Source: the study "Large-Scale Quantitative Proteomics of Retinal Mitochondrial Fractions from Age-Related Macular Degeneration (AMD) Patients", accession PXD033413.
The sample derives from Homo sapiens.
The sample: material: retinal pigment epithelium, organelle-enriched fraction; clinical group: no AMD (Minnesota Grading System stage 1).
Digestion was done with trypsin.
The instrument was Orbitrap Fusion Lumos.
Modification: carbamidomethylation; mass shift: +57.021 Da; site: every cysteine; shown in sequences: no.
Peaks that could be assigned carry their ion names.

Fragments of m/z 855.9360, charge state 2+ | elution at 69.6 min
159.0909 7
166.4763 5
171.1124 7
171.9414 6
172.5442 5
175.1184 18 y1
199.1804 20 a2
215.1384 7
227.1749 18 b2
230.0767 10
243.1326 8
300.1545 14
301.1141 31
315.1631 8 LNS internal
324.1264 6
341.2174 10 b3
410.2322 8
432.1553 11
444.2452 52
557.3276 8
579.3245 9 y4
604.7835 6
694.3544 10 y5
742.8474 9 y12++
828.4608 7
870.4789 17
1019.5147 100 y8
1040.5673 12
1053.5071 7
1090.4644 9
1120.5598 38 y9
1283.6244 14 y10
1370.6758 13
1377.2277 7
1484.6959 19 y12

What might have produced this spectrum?
ILNSYTPIDDFEKR, confident